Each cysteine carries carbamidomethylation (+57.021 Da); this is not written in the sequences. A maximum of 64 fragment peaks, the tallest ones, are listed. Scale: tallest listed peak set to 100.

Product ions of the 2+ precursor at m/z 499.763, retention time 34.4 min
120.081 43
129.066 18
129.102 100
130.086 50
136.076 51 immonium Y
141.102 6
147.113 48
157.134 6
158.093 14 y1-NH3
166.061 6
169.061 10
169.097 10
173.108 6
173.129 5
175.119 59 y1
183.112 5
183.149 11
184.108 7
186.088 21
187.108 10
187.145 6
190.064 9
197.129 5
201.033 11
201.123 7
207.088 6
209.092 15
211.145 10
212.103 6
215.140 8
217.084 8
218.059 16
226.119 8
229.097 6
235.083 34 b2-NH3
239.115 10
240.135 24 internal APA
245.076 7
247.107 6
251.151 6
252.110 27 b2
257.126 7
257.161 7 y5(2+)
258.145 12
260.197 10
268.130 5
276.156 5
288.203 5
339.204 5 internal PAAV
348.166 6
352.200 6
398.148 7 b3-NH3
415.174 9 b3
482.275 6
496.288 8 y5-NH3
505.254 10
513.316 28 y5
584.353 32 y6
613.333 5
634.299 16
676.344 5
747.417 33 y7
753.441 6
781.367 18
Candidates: {"NHYAPAAVR": "95%"}
Modifications: none
Formula: C44H67N15O12
Intensity explained: 35%
Bond coverage: 4 of 8
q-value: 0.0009
Organism: Treponema denticola
Order not shown by the fragments: N1-H2, P5-V8

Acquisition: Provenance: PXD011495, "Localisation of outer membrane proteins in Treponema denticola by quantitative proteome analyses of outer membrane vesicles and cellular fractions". Source organism: Treponema denticola ATCC 35405. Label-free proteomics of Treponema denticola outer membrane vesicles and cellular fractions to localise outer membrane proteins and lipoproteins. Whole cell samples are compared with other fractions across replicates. Experimental condition: strain: ATCC 35405. Proteins were digested with trypsin. These are HCD spectra acquired on Q Exactive.